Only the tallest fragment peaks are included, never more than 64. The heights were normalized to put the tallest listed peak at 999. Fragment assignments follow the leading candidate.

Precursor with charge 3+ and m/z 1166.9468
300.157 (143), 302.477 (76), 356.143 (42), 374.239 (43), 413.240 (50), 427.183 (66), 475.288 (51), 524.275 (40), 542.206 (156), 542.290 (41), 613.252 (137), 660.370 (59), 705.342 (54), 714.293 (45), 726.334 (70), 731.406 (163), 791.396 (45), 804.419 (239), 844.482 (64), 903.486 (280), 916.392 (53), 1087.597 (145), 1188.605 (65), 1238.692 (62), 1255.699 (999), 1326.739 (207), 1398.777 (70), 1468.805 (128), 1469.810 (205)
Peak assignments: 374.239: y(4); 475.288: y(5); 660.370: y(7); 731.406: y(8); 844.482: y(9); 1087.597: y(12); 1255.699: y(14); 1326.739: y(15); 1468.805: y(17); 300.157: b(3); 413.240: b(4); 542.290: b(5); 705.342: b(6); 804.419: b(7); 903.486: b(8); 1238.692: y(14)-NH3; 524.275: b(5)-H2O; 1188.605: b(11)-H2O; 356.143: internal PEE; 427.183: internal PEEA; 613.252: internal PEEADA; 1469.810: y(17) isotope
Top candidate: EGLIEYVVTTTPEEADALVAAAPAGSVIANATGLGK
Probability correct: 90%
Also possible: none
Mods: none
Precursor error: +1.3 ppm
Intensity explained: 86%
Bonds covered: 15 of 35
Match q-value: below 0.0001
Neutral mass: 3497.819 Da

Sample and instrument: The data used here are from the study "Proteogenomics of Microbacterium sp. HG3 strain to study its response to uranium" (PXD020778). This one is from Microbacterium sp. Digested with trypsin. Instrument used: Q Exactive HF.